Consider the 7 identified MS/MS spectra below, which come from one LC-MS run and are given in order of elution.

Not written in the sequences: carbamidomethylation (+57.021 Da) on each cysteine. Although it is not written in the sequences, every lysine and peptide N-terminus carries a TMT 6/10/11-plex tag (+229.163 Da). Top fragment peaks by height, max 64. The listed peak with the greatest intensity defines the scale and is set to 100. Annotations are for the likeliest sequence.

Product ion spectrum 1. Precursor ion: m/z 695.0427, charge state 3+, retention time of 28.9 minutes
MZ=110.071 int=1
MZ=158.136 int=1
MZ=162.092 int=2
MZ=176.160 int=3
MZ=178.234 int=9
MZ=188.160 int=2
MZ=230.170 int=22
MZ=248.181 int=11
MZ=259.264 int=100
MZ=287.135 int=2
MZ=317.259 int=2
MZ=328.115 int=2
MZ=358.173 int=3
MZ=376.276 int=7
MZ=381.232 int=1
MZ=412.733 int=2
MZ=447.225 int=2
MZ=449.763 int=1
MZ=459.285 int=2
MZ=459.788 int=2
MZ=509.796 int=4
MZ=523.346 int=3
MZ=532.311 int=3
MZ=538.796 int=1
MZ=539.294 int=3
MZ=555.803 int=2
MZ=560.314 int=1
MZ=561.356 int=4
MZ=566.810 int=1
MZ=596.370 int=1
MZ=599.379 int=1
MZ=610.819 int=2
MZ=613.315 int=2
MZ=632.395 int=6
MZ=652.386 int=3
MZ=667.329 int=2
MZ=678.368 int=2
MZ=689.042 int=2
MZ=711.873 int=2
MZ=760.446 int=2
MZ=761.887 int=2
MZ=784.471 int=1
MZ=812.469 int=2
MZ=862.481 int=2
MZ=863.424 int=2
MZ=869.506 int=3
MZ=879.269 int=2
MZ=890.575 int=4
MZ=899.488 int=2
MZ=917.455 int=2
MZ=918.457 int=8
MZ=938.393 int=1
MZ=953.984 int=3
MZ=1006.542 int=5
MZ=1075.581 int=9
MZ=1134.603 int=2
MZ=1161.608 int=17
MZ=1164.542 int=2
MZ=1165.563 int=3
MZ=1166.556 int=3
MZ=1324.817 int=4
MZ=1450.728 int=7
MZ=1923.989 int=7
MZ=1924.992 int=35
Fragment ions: y_1 = 376.276 | y_3 = 561.356 | y_4 = 632.395 | y_6 = 862.481 | y_8 = 1006.542 | y_9 = 1166.556 | b_2 = 447.225 | b_3 = 560.314 | b_4++ = 459.285 | b_5++ = 539.294 | b_6 = 1134.603 | b_10++ = 761.887 | a_3 = 532.311 | parent-H2O+++ = 689.042 | whole tag = 230.170
Shortlist:
* GCIKCGSTEAGQK: fairly confident, 90%
Modified residues: only the fixed ones; Theoretical neutral mass: 2082.1170 Da; Mass error: -5.2 ppm

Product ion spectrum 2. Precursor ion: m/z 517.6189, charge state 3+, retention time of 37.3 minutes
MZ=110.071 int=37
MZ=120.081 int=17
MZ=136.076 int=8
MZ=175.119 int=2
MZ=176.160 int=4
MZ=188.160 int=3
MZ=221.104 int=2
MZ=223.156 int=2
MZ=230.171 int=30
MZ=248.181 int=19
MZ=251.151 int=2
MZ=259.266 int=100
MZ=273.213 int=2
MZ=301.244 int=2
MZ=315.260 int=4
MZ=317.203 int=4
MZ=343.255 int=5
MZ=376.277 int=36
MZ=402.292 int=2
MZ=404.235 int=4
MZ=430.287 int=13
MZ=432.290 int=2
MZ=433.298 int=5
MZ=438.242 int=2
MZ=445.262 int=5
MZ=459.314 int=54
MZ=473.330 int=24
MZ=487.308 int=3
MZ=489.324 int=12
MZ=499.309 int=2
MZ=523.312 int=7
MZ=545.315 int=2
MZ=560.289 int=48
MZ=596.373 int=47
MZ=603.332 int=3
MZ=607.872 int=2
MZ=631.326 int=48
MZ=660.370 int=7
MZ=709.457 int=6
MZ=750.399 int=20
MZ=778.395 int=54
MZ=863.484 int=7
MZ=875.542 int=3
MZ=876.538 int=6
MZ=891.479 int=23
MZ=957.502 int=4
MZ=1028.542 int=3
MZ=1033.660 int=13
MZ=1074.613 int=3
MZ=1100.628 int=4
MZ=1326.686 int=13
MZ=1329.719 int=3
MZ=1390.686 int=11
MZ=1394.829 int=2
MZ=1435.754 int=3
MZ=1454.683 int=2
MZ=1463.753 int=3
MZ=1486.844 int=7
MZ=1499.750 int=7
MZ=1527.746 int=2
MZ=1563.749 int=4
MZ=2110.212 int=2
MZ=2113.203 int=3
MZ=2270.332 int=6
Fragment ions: y_1 = 376.277 | y_2 = 523.312 | y_3 = 660.370 | b_1 = 317.203 | b_2 = 445.262 | b_3 = 560.289 | b_4 = 631.326 | b_5 = 778.395 | b_6 = 891.479 | b_7 = 1028.542 | y_2-CH4SO = 459.314 | y_3-CH4SO = 596.373 | y_4-CH4SO = 709.457 | a_4 = 603.332 | a_5 = 750.399 | a_6 = 863.484 | imm H = 110.071 | imm F = 120.081 | whole tag = 230.171
Shortlist:
* SQDAFLHM[+15.9949]K: confident, 99%
Modified residues: oxidation on M8; Theoretical neutral mass: 1549.8328 Da; Mass error: +1.3 ppm

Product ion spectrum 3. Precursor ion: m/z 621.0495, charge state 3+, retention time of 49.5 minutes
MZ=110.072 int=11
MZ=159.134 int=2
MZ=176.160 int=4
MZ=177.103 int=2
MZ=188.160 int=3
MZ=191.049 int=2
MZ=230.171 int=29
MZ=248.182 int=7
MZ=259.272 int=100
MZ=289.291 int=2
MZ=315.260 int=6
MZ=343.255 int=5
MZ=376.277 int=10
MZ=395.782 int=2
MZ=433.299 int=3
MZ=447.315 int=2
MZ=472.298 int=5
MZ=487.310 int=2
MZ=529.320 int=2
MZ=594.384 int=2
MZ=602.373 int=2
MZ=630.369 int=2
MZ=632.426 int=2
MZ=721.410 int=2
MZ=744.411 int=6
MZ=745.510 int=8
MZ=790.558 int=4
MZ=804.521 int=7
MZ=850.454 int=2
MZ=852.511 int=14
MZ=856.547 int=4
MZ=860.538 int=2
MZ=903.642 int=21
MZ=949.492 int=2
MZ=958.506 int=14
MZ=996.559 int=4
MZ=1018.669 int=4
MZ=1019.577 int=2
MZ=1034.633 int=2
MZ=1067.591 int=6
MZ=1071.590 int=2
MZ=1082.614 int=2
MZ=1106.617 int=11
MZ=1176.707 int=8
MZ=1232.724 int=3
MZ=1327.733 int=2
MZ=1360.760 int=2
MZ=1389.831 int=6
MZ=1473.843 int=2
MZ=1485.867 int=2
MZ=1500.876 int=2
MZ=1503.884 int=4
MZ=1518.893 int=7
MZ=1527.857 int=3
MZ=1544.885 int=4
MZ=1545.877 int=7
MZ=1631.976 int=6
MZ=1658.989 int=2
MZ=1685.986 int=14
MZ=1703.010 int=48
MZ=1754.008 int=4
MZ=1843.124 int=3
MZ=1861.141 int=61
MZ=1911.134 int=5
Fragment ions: y_1 = 376.277 | y_3 = 790.558 | y_3++ = 395.782 | y_4 = 903.642 | y_5 = 1018.669 | y_10 = 1518.893 | b_1 = 343.255 | b_2 = 472.298 | b_3 = 529.320 | b_4 = 630.369 | b_5 = 744.411 | b_7 = 958.506 | b_8 = 1071.590 | b_10 = 1485.867 | y_10-H2O = 1500.876 | a_1 = 315.260 | a_4 = 602.373 | parent = 1861.141 | whole tag = 230.171
Shortlist:
* LEGTNVDLGKK: confident, 99%
Modified residues: only the fixed ones; Theoretical neutral mass: 1860.1289 Da; Mass error: -1.2 ppm

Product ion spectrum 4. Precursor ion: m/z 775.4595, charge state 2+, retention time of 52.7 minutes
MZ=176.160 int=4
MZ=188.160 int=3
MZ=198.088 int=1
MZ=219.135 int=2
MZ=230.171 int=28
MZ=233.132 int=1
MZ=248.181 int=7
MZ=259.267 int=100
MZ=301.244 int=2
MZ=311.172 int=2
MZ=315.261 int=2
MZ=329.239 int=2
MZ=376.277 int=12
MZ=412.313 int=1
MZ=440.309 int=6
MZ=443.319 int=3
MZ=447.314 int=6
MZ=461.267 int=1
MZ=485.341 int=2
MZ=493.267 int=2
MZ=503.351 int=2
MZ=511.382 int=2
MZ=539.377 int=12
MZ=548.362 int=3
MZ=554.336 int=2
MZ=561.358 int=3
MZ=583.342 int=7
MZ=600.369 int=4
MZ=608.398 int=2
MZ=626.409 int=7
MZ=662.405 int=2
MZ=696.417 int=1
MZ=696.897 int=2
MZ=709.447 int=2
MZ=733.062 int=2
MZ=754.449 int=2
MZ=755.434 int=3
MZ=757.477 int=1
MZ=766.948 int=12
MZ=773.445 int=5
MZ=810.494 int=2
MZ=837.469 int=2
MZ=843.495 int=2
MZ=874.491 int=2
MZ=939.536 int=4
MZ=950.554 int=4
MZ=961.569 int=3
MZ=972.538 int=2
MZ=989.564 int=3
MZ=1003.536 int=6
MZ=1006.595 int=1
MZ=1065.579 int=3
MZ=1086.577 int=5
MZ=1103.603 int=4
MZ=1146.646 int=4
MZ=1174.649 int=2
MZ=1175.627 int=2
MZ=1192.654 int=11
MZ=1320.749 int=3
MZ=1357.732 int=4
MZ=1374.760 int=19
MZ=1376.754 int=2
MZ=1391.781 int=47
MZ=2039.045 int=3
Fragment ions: y_1 = 376.277 | y_2 = 447.314 | y_3 = 561.358 | y_5 = 837.469 | y_6 = 950.554 | y_7 = 1065.579 | b_1 = 329.239 | b_2 = 485.341 | b_3 = 600.369 | b_6 = 989.564 | b_7 = 1103.603 | b_8 = 1174.649 | b_3-NH3 = 583.342 | b_5-NH3 = 843.495 | b_6-NH3 = 972.538 | b_7-NH3 = 1086.577 | a_1 = 301.244 | a_6 = 961.569 | a_8 = 1146.646 | parent-NH3++ = 766.948 | whole tag = 230.171
Shortlist:
* VRDLFENAK: confident, 99%
Modified residues: only the fixed ones; Theoretical neutral mass: 1548.9030 Da; Mass error: +1.0 ppm

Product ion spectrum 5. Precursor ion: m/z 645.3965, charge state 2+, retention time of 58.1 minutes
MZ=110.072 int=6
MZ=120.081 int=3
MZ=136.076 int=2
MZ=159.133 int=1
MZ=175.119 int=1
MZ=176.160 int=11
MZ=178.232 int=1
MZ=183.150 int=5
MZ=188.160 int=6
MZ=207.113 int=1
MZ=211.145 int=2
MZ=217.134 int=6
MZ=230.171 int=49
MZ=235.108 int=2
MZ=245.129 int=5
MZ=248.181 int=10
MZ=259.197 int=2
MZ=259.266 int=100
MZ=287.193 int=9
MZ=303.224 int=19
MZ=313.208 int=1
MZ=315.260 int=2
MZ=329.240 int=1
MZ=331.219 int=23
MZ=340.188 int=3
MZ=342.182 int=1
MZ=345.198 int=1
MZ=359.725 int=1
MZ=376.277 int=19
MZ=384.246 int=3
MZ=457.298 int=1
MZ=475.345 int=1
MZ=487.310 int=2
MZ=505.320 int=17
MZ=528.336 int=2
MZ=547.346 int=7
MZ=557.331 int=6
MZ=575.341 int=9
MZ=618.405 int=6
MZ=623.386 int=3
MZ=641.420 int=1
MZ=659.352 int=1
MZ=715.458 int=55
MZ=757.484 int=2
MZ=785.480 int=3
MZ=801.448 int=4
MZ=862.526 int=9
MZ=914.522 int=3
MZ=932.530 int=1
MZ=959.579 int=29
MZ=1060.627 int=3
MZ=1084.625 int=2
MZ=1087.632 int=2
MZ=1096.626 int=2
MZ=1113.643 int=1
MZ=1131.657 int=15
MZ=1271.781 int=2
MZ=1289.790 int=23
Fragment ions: y_1 = 376.277 | y_2 = 505.320 | y_3 = 618.405 | y_4 = 715.458 | y_5 = 862.526 | y_6 = 959.579 | b_1 = 331.219 | b_3 = 575.341 | b_5 = 785.480 | b_6 = 914.522 | y_2-H2O = 487.310 | b_3-H2O = 557.331 | a_1 = 303.224 | a_3 = 547.346 | a_5 = 757.484 | parent = 1289.790 | internal PI-CO = 183.150 | internal PI = 211.145 | internal PF-CO = 217.134 | internal PF = 245.129 | internal PIE = 340.188 | internal PFP = 342.182 | imm F = 120.081 | whole tag = 230.171
Shortlist:
* TPFPIEK: confident, 99%
Modified residues: only the fixed ones; Theoretical neutral mass: 1288.7797 Da; Mass error: -0.9 ppm

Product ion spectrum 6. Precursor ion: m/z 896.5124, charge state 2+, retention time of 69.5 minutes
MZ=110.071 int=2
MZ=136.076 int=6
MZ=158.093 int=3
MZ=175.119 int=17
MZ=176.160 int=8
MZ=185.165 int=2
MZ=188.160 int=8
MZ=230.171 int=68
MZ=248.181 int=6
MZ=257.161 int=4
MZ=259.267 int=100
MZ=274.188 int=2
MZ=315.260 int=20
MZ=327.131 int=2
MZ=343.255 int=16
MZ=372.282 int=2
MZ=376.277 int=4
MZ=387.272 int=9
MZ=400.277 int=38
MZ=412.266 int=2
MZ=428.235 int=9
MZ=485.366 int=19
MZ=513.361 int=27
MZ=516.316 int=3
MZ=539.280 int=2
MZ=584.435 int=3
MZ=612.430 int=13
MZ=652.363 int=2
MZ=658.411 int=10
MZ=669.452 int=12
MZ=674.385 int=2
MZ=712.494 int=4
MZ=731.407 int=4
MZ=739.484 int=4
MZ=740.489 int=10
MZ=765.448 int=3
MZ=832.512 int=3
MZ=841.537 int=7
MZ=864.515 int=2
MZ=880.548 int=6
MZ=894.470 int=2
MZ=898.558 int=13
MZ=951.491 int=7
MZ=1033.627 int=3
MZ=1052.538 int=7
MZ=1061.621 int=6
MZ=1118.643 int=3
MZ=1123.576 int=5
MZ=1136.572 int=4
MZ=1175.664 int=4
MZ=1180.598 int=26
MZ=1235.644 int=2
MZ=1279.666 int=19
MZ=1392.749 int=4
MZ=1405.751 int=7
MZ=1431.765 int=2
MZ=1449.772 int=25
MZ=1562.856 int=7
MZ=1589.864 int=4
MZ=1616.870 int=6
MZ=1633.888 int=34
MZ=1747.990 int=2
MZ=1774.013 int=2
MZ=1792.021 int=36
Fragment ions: y_1 = 175.119 | y_2 = 274.188 | y_3 = 387.272 | y_4 = 516.316 | y_6 = 674.385 | y_7 = 731.407 | y_8 = 894.470 | y_9 = 951.491 | y_10 = 1052.538 | y_11 = 1123.576 | y_12 = 1180.598 | y_13 = 1279.666 | y_14 = 1392.749 | y_15 = 1449.772 | b_1 = 343.255 | b_2 = 400.277 | b_3 = 513.361 | b_4 = 612.430 | b_5 = 669.452 | b_6 = 740.489 | b_7 = 841.537 | b_8 = 898.558 | b_9 = 1061.621 | b_10 = 1118.643 | b_11 = 1175.664 | b_13 = 1405.751 | y_1-NH3 = 158.093 | y_2-NH3 = 257.161 | y_15-H2O = 1431.765 | b_8-H2O = 880.548 | a_1 = 315.260 | a_2 = 372.282 | a_3 = 485.366 | a_4 = 584.435 | a_6 = 712.494 | a_9 = 1033.627 | parent = 1792.021 | imm Y = 136.076 | whole tag = 230.171
Shortlist:
* IGIVGATGYGGTELVR: confident, 99%
Modified residues: only the fixed ones; Theoretical neutral mass: 1791.0093 Da; Mass error: +0.5 ppm

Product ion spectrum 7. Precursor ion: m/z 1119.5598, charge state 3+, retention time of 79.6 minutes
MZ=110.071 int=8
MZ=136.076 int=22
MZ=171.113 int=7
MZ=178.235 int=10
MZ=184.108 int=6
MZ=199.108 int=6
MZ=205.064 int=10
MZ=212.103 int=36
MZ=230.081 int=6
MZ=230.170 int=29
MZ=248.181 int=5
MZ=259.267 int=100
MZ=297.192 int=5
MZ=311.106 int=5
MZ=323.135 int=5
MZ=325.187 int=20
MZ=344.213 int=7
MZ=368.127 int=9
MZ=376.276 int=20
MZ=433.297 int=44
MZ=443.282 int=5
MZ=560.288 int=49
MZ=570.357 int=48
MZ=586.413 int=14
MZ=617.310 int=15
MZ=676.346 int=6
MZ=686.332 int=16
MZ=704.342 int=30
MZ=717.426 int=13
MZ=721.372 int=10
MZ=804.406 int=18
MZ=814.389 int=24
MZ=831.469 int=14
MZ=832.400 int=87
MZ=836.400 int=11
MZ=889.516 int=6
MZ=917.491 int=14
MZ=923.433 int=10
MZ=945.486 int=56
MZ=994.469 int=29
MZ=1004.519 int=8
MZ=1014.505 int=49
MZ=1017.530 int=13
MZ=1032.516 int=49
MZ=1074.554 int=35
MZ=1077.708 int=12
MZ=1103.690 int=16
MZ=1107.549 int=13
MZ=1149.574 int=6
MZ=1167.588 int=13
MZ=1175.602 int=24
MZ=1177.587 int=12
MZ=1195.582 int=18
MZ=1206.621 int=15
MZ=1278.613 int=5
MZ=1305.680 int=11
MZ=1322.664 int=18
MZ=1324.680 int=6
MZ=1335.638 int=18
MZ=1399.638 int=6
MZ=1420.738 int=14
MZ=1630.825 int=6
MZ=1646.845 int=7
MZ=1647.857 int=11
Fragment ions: y_1 = 376.276 | y_2 = 433.297 | y_3 = 570.357 | y_4 = 717.426 | y_5 = 831.469 | y_7 = 1017.530 | y_8 = 1074.554 | y_9 = 1175.602 | y_10 = 1322.664 | y_13 = 1646.845 | b_2 = 344.213 | b_4 = 560.288 | b_5 = 617.310 | b_6 = 704.342 | b_7 = 832.400 | b_8 = 945.486 | b_9 = 1032.516 | b_10 = 1195.582 | b_12 = 1399.638 | b_6-H2O = 686.332 | b_7-H2O = 814.389 | b_9-H2O = 1014.505 | b_11-CH4SO = 1278.613 | b_12-CH4SO = 1335.638 | a_6 = 676.346 | a_7 = 804.406 | a_8 = 917.491 | a_9 = 1004.519 | a_10 = 1167.588 | internal GL = 171.113 | internal PN-CO = 184.108 | internal PT = 199.108 | internal M[+15.9949]G = 205.064 | internal PN = 212.103 | internal YM[+15.9949] = 311.106 | internal PNI = 325.187 | internal YM[+15.9949]G = 368.127 | imm H = 110.071 | imm Y = 136.076 | whole tag = 230.170 | y_13 M+1 = 1647.857
Shortlist:
* GGTDGSQLSYM[+15.9949]GLPTPNIFTGGENFHGK: confident, 99%
Modified residues: oxidation on M11; Theoretical neutral mass: 3355.6549 Da; Mass error: +0.8 ppm

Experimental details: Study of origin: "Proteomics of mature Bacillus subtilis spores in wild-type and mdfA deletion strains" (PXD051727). Origin (species): Bacillus subtilis PY79. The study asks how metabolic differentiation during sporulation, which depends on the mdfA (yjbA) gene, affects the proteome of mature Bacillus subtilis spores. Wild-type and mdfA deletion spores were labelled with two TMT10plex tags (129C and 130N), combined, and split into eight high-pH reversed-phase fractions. Peptides were produced with trypsin as the protease. The spectra were recorded on Orbitrap Fusion.